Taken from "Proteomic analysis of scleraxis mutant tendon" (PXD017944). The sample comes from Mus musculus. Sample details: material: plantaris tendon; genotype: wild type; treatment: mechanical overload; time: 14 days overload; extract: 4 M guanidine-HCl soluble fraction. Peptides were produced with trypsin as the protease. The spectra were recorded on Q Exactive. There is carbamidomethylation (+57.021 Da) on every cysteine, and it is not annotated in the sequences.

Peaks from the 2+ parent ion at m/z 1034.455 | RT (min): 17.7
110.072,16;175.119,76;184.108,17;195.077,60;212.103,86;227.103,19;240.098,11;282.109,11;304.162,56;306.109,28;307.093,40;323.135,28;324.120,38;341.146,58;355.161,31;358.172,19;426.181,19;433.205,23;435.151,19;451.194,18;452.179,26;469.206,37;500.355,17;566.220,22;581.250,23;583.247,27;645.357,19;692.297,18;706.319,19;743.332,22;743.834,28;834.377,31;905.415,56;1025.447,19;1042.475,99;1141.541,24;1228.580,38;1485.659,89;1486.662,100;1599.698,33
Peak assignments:
1486.66 y12+i
1042.48 y8
1485.66 y12
212.10 b2
175.12 y1
195.08 b2-17
341.15 b3
905.42 y7
304.16 y2
1228.58 y10
324.12 b3-17
469.21 b4
1599.70 y13
355.16 int. PEQ
834.38 y6
323.14 b3-18
743.83 y12^2+i
583.25 b5
452.18 b4-17
1141.54 y9
433.21 y3
581.25 int. PCSVH
566.22 b5-17
743.33 y12^2
1025.45 parent-18^2
706.32 y5
227.10 int. PE
451.19 b4-18
184.11 a2
110.07 Imm-H
Peptide call: NPEQNPCSVHAQCIEER
Conf.: 99%
Alternative assignments: none close
Modified residues: only the fixed ones; Formula: C82H130N28O31S2; Calculated mass: 2066.8898 Da; Matched intensity: 86%; Protein: Thrombospondin-4 (Thbs4, Q9Z1T2); Neutral mass: 2066.895 Da; Order not shown by the fragments: N1-P2, P6-C7, C13-I14